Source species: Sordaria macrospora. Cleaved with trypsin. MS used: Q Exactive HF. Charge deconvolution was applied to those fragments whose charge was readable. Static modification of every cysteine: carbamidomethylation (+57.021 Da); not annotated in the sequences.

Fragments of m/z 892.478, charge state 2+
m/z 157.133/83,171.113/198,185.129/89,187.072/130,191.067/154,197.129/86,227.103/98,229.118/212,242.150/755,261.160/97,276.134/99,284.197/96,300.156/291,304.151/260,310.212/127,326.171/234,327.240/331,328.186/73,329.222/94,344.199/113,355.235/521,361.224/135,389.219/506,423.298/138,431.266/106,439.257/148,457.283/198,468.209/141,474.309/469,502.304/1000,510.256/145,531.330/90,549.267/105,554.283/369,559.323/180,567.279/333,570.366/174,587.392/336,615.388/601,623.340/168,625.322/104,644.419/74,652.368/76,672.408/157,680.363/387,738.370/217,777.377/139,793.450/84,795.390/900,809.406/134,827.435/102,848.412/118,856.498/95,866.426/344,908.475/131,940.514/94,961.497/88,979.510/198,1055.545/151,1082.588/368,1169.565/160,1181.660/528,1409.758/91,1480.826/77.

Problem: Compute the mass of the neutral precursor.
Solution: Evaluating 2 × (m/z − 1.00728) gives 1782.941 Da.

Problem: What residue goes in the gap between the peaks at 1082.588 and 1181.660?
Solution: Delta = 99.072; match: valine (V) (residue mass 99.068).

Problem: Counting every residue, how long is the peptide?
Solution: 18 residues in total.

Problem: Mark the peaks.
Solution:
191.07  y_2
242.15  b_3
284.20  GLI internal
300.16  IDA internal
304.15  y_3
326.17  PEV internal
327.24  a_4
328.19  VID internal
355.24  b_4
431.27  GLIF internal
439.26  PEVI internal
474.31  a_5
502.30  b_5
510.26  PSPEV internal
554.28  PEVID internal
587.39  a_6
615.39  b_6
623.34  PSPEVI internal
625.32  PEVIDA internal
672.41  b_7
856.50  b_9
1082.59  b_11
1169.57  y_12
1181.66  b_12
1409.76  b_14

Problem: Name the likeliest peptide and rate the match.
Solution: AGLIFIGPSPEVIDALGD
Assignment confidence: firm

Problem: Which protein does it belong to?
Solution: Pyruvate carboxylase (SMACR_05967, A0A8S8ZUM7), residues 121 to 138.